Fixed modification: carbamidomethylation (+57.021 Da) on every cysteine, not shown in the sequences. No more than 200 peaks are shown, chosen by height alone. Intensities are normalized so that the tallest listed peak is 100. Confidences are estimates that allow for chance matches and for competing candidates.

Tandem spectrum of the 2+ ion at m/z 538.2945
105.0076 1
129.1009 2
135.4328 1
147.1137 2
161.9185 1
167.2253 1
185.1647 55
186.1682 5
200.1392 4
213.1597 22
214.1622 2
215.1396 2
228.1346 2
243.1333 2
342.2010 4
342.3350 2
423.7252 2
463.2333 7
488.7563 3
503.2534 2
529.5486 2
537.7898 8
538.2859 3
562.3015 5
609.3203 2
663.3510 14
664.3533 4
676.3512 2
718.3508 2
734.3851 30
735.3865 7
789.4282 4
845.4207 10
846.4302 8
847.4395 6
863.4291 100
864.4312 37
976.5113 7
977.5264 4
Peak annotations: y1 +K 147.1137, y4 +NAM 463.2333, y5 +V 562.3015, y6 +T 663.3510, y7 +A 734.3851, y8 +E 863.4291, y9 +I 976.5113, y9++ 488.7563, b2 +VI 213.1597, b3 +E 342.2010, y1-H2O 129.1009, y8-H2O 845.4207, a2 185.1647, internal IE-CO 215.1396, internal IE 243.1333, a2 isotope 186.1682, b2 isotope 214.1622, y6 isotope 664.3533, y7 isotope 735.3865, y8-H2O isotope 846.4302, y8-H2O 2nd isotope 847.4395, y8 isotope 864.4312
Putative peptide: VIEATVNAMK
Estimated confidence: 0.99
Modified residues: none
Molecular formula: C46H82N12O15S
Explained intensity: 88%
Bond coverage: 7 of 9
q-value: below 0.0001
Precursor neutral mass: 1074.574 Da

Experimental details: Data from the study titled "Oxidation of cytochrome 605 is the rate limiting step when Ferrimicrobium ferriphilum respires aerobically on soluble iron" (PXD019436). Taxon: Ferrimicrobium acidiphilum DSM 19497. Conditions of this sample: strain: DSM 19497; material: cells. The enzyme used for digestion was trypsin. Spectra were recorded on Orbitrap Fusion using HCD fragmentation.